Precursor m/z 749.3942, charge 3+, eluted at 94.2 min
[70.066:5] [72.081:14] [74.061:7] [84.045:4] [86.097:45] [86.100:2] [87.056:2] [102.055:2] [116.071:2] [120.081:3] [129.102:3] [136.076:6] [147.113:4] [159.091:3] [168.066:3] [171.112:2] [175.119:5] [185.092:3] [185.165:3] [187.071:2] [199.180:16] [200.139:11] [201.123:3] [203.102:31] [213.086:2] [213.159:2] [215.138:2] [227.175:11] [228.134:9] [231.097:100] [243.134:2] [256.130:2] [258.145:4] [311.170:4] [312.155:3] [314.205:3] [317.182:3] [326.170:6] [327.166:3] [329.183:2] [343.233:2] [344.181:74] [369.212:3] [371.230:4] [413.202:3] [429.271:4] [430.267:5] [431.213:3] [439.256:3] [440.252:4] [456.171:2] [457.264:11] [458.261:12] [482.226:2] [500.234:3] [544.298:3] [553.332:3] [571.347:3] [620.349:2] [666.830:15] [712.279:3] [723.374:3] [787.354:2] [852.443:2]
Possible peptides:
- TELLSSGLIPDGADKEAFVQR, 90%
Mods: none; Molecular formula: C98H160N26O34; Calculated monoisotopic mass: 2245.1590 Da; Intensity explained: 82%; Organism: Cryptococcus neoformans; Residues whose order the peaks leave open: T1-E2, S6-L8, P10-E16, A17-Q20
Peak annotations: 175.12 (y1), 620.35 (y5), 666.83 (y12^2), 723.37 (y13^2), 231.10 (b2), 344.18 (b3), 457.26 (b4), 544.30 (b5), 213.09 (b2-18), 326.17 (b3-18), 74.06 (a1), 203.10 (a2), 429.27 (a4), 171.11 (int. GL), 187.07 (int. AD), 199.18 (int. LL-28), 200.14 (int. VQ-28), 201.12 (int. LS), 215.14 (int. EL-28), 227.18 (int. LL), 228.13 (int. VQ), 243.13 (int. EL), 258.15 (int. KE), 311.17 (int. KEA-18), 314.21 (int. LLS), 329.18 (int. KEA), 371.23 (int. SGLI), 439.26 (int. LIPD), 456.17 (int. PDGAD), 70.07 (imm P), 72.08 (imm V), 84.05 (imm E-18), 86.10 (imm L/I), 102.06 (imm E), 120.08 (imm F)

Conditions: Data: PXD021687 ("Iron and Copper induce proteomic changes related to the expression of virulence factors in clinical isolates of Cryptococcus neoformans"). The sample analysed here came from Cryptococcus neoformans VNI. Conditions of this sample: strain: clinical isolate 2807 (VNI); material: cytoplasmic protein extract of yeast cells; medium: minimal medium. Digestion was done with trypsin. Acquisition was done on Q Exactive HF.